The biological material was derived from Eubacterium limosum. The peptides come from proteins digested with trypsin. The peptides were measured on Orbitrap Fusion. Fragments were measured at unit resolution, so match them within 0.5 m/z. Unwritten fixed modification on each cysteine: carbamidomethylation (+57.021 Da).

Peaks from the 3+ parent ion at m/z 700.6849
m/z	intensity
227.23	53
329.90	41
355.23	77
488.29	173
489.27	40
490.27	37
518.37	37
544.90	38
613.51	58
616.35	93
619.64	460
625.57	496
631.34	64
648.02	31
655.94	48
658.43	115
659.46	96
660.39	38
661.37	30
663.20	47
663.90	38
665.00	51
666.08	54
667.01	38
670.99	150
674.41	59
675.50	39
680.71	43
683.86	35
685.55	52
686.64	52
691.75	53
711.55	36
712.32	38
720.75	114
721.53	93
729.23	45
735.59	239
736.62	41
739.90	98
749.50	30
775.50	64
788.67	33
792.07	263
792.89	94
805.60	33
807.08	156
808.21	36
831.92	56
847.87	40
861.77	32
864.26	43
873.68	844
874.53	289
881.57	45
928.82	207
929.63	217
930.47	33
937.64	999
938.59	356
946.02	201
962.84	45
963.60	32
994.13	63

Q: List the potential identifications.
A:
1. LLQYIEDHPDFIQPESR	almost certain

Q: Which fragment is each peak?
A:
| m/z | ion |
|---|---|
| 937.64 | y15^2 |
| 873.68 | y14^2 |
| 625.57 | y15^3 |
| 792.07 | y13^2 |
| 735.59 | y12^2 |
| 488.29 | y4 |
| 807.08 | b13^2 |
| 670.99 | y11^2 |
| 616.35 | y5 |
| 355.23 | b3 |
| 631.34 | b5 |
| 994.13 | y16^2 |
| 227.23 | b2 |
| 489.27 | y4 M+1 |
| 544.90 | y9^2 |
| 518.37 | b4 |

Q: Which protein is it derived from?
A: Methionine--tRNA ligase (metG, A0AAC9QRZ1), residues 172 to 188.

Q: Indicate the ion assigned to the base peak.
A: What appears at m/z 937.64 is y15^2, namely the last 15 residues (QYIEDHPDFIQPESR), charge 2+.

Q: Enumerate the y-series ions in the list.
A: y4, y5, y9, y11, y12, y13, y14, y15 and y16.